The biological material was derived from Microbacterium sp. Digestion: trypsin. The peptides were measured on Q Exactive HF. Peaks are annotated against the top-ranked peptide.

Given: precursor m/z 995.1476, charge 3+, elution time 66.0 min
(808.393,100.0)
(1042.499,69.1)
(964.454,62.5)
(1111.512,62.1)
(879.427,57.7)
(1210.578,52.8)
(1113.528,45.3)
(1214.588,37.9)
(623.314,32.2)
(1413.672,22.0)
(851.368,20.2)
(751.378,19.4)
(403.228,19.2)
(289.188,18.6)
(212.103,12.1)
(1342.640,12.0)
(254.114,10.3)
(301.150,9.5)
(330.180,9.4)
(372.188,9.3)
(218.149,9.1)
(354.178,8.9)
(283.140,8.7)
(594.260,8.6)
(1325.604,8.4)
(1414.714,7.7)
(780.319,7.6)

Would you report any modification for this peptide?
No modification to report.

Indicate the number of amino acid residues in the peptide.
The peptide has 32 residues.

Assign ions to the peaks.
[(218.149, "y2"), (289.188, "y3"), (403.228, "y4"), (623.314, "y6"), (751.378, "y8"), (808.393, "y9"), (879.427, "y10"), (1042.499, "y11"), (1113.528, "y12"), (1214.588, "y13"), (1342.640, "y14"), (1413.672, "y15"), (594.260, "b7"), (780.319, "b9"), (851.368, "b10"), (964.454, "b11"), (1111.512, "b12"), (1210.578, "b13"), (1325.604, "y14-NH3"), (283.140, "internal AQT-H2O"), (301.150, "internal AQT"), (372.188, "internal TAAQ")]

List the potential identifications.
1) AAAADGHADALFVTSTAAQTAYAGGAGYNAAK 0.99

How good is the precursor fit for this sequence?
The calculated m/z is 995.1442, so the error is +3.4 ppm.